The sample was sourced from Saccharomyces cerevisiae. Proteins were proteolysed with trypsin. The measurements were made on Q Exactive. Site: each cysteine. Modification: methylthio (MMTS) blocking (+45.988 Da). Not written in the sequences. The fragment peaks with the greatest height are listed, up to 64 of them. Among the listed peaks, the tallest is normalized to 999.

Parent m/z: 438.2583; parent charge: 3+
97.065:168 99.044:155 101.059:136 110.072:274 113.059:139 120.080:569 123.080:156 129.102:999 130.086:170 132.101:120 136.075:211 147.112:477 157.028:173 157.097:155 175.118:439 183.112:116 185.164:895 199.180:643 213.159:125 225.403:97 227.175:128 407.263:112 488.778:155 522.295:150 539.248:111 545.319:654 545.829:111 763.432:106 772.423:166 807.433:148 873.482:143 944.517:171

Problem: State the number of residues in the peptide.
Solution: 12 amino acid residues.

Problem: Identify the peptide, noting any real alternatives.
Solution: VLGVATHLDLFK (0.99)

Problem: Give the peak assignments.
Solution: 110.072 (immonium H) | 120.080 (immonium F) | 129.102 (y1-18) | 130.086 (y1-17) | 147.112 (y1) | 185.164 (a2) | 213.159 (b2) | 407.263 (y3) | 522.295 (y4) | 873.482 (y7) | 944.517 (y8)

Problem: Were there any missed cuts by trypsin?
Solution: Zero missed sites.

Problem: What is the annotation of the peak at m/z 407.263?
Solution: That's y3 at m/z 407.263, in other words the last 3 residues (LFK), charge 1+.

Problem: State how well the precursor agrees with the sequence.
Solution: That is an error of -1.5 ppm, since the calculated m/z is 438.2590.